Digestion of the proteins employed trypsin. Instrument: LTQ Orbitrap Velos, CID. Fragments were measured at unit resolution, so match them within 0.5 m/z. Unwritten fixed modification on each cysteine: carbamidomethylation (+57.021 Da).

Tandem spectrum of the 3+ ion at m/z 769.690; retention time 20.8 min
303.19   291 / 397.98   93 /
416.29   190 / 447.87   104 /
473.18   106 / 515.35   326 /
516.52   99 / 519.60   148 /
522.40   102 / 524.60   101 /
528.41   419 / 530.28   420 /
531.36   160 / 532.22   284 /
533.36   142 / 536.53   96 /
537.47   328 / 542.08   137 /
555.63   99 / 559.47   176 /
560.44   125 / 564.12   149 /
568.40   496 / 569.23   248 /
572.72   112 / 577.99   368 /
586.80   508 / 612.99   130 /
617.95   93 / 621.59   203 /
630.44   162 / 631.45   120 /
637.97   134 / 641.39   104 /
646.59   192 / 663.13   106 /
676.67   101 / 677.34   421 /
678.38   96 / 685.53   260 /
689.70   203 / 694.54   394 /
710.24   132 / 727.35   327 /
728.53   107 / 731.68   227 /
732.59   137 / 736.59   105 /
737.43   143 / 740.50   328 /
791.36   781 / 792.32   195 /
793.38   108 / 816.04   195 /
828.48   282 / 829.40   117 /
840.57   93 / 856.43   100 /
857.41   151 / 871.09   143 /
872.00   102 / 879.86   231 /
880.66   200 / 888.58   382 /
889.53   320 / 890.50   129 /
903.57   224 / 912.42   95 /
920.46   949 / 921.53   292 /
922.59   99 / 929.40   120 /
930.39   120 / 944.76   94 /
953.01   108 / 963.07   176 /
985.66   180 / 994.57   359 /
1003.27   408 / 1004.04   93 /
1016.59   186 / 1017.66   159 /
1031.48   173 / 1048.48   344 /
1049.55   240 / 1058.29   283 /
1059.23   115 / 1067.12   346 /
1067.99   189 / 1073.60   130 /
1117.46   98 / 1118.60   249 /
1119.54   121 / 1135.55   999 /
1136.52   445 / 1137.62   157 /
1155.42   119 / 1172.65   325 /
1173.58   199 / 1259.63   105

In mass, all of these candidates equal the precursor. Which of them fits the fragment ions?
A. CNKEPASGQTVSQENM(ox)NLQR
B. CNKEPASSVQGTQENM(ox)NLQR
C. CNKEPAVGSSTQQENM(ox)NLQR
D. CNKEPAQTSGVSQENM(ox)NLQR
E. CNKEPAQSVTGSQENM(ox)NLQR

D
Counting the matched b and y ions gives 27 for A, 20 for B, 22 for C, 31 for D and 26 for E.

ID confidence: near certain
Explained peaks: {"y2+": 303.19, "y3+": 416.29, "b10-H2O++": 528.41, "y4+": 530.28, "y4+ isotope": 531.36, "b4+": 532.22, "b10++": 537.47, "y9++": 568.40, "b11++": 586.80, "y10++": 617.95, "b12++": 630.44, "y11++": 646.59, "y5+": 677.34, "y5+ isotope": 678.38, "b13++": 694.54, "y13++": 740.50, "y6+": 791.36, "y6+ isotope": 792.32, "b15++": 816.04, "y16++": 888.58, "b8-NH3+": 912.42, "y7+": 920.46, "y7+ isotope": 921.53, "b8+": 929.40, "y17++": 953.01, "b18++": 1003.27, "y8-NH3+": 1031.48, "y8+": 1048.48, "y8+ isotope": 1049.55, "b19++": 1067.12, "y9+": 1135.55, "y9+ isotope": 1136.52, "b11+": 1172.65, "b11+ isotope": 1173.58, "b12+": 1259.63}